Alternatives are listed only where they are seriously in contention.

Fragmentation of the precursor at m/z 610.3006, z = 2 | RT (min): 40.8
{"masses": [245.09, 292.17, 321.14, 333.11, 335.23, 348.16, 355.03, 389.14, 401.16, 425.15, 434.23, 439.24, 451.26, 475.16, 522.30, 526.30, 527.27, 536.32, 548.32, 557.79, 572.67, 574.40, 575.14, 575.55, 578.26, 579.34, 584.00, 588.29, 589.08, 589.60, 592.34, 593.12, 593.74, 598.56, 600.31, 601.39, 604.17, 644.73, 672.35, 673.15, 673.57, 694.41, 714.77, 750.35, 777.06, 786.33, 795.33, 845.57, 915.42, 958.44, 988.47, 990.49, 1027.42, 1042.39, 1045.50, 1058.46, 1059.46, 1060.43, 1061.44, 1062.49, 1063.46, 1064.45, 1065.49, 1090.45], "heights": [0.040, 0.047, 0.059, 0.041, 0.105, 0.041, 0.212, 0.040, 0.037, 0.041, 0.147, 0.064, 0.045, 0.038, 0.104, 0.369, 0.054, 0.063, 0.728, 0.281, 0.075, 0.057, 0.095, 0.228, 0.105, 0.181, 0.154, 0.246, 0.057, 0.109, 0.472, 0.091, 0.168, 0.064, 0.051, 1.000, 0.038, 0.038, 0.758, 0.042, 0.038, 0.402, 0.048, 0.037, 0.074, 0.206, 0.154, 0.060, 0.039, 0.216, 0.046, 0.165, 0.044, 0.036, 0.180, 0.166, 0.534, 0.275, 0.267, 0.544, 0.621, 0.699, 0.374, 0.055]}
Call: [TMTpro]-EMETYSR, probability 0.98
Modified residues: a TMTpro tag on the N-terminus | Precursor mass error: -0.7 ppm | Intensity explained: 24% | Backbone bonds with an ion: 5 of 6 | Protein: Threonine--tRNA ligase (thrS, A0A291Q4A5) | Protein positions: 294-300 | Species: Streptomyces formicae | Precursor neutral mass: 1218.587 Da
Annotation:
y(2)-NH3	245.09
y(3)	425.15
b(1)	434.23
y(4)	526.30
y(4) isotope	527.27
p-H2O++	601.39
b(3)	694.41
y(6)	786.33
b(4)	795.33
b(5)	958.44
b(6)-H2O	1027.42
b(6)	1045.50

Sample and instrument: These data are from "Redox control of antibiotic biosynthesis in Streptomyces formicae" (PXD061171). Species of origin: Streptomyces formicae. Sample conditions: material: whole-cell biomass; medium: SFM agar; time: 5 days growth. Enzymatic digestion was performed using trypsin. Setup: Orbitrap Eclipse, CID. The fragment scans are low resolution (about ±0.5 m/z).